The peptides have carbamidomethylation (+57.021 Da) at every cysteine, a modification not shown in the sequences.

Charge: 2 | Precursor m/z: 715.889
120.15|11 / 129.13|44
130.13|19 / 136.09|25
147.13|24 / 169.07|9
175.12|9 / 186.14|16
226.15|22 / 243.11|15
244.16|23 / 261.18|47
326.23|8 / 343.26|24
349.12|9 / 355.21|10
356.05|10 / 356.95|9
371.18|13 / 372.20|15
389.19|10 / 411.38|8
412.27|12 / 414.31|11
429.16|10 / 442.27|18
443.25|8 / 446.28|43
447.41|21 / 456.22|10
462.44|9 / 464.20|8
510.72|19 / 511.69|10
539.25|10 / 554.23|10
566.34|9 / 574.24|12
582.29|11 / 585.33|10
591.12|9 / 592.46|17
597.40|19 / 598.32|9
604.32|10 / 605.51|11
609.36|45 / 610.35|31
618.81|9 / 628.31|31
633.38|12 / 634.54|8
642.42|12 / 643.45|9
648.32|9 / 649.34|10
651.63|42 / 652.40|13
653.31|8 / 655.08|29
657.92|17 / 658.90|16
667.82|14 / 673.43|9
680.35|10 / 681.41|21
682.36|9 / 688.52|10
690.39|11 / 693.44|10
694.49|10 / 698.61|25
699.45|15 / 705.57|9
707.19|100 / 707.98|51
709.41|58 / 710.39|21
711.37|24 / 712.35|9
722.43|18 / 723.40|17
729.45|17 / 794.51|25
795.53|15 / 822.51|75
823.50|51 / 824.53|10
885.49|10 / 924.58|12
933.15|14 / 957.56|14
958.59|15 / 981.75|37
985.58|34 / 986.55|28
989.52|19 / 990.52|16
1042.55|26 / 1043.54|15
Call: EGRVPAVIYGQNK
Estimated probability: 99%
Modifications: none
Chemical formula: C63H103N19O19
Bonds covered: 11 of 12
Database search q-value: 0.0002
Protein match: Large ribosomal subunit protein bL25 (rplY, A0A147HRU2)
Matched peaks:
- 129.13: y1-H2O
- 136.09: imm Y
- 147.13: y1
- 169.07: b2-H2O
- 244.16: y2-NH3
- 261.18: y2
- 326.23: b3-NH3
- 343.26: b3
- 371.18: y3-H2O
- 372.20: y3-NH3
- 389.19: y3
- 411.38: y7++
- 414.31: a4
- 442.27: b4
- 446.28: y4
- 539.25: b5
- 609.36: y5
- 651.63: y12++
- 707.19: precursor-H2O++
- 709.41: b7
- 710.39: b7 isotope
- 722.43: y6
- 822.51: b8
- 823.50: b8 isotope
- 985.58: b9
- 989.52: y9
- 1042.55: b10
- 1043.54: b10 isotope

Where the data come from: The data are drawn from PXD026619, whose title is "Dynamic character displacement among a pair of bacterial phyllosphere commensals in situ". The study covers Rhizobium sp. Leaf68 and Sphingomonas sp. Leaf257. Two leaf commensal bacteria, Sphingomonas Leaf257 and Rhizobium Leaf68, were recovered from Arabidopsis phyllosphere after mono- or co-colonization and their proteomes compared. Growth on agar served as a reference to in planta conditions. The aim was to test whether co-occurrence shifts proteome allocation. The proteins were cleaved with trypsin. Instrument = Orbitrap Fusion; fragmentation = HCD. Fragment masses are of low resolution, good to about 0.5 m/z.